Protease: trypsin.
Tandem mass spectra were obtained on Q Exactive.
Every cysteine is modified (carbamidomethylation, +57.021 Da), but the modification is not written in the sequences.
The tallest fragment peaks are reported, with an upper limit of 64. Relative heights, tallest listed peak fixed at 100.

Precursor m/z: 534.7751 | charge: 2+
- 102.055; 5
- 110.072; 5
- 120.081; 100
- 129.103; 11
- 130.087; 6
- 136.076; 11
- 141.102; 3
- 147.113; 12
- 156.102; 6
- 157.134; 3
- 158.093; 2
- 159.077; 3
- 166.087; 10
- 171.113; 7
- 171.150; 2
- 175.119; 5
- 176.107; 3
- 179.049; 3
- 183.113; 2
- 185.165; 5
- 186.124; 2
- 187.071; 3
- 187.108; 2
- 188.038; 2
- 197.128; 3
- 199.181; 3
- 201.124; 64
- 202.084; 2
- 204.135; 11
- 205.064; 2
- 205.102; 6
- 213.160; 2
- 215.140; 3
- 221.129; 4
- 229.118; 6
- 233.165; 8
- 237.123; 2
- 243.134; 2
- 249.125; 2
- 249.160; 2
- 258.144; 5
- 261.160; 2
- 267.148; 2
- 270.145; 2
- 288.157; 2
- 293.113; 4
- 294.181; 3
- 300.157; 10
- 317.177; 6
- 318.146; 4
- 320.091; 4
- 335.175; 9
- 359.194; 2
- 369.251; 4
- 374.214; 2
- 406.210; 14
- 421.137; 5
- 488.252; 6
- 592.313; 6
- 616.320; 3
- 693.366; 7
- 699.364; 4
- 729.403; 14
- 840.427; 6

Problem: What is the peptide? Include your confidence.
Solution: DIFTSVAMGK - 99%

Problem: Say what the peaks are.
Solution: 120.08: F immonium; 129.10: y1-H2O+; 130.09: y1-NH3+; 147.11: y1+; 171.11: int(VA); 186.12: y2-H2O+; 187.11: y2-NH3+; 201.12: a2+; 204.14: y2+; 221.13: int(FT-CO); 229.12: b2+; 233.17: int(IF-CO); 249.13: int(FT); 258.14: int(SVA); 261.16: int(IF); 270.15: int(TSV-H2O); 288.16: int(TSV); 318.15: y3-NH3+; 335.18: y3+; 359.19: int(TSVA); 406.21: y4+; 488.25: y5-NH3+; 592.31: y6+; 693.37: y7+; 840.43: y8+

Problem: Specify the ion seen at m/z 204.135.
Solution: Identity of m/z 204.135: y2+ - the last 2 residues (GK), charge 1+.

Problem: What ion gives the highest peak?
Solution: The peak at m/z 120.081 is assigned to F immonium, which represents the immonium ion of phenylalanine.

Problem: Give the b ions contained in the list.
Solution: b2.